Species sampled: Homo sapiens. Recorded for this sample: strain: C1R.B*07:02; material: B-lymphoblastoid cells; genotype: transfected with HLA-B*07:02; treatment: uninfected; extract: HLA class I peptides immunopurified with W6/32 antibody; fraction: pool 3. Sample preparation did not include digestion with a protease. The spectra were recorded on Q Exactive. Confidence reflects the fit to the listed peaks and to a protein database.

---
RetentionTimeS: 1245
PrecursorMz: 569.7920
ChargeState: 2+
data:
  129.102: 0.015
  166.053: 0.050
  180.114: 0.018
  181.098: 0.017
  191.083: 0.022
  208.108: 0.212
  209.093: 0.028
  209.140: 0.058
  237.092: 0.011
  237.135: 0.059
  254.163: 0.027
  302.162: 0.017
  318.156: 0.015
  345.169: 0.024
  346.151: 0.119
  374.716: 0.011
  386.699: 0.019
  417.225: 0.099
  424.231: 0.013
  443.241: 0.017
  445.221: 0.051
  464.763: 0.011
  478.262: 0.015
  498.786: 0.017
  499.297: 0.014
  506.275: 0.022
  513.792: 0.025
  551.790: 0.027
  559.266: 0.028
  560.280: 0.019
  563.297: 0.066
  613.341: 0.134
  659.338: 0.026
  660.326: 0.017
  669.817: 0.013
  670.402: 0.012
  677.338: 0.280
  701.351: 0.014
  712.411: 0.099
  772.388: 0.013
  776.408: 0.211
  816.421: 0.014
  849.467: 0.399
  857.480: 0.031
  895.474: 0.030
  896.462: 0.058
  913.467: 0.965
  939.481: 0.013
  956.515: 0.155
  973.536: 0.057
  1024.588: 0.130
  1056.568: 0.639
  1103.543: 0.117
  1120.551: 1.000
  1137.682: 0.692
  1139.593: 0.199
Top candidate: QPHVNGRLAM[Oxidation] (confidence 0.99)
Formula: C47H79N17O14S; Theoretical neutral mass: 1137.5713 Da; Share of listed intensity explained: 46%; Bonds covered: 7 of 9; Source protein: Protein phosphatase Mn(2+)-dependent 1K (PPM1K, Q8N3J5); Protein's organism: Homo sapiens; Observed mass: 1137.569 Da
Peak assignments: 166.05 = y1, 208.11 = b2-H2O, 209.09 = b2-NH3, 237.09 = y2, 345.17 = b3-H2O, 346.15 = b3-NH3, 386.70 = b7-NH3^2+, 443.24 = b8-NH3^2+, 445.22 = b4-NH3, 478.26 = b9-H2O^2+, 499.30 = y5-CH4SO, 506.28 = y4, 559.27 = b5-NH3, 563.30 = y5, 613.34 = y6-CH4SO, 677.34 = y6, 712.41 = y7-CH4SO, 772.39 = b7-NH3, 776.41 = y7, 849.47 = y8-CH4SO, 913.47 = y8, 956.52 = b9-NH3, 973.54 = b9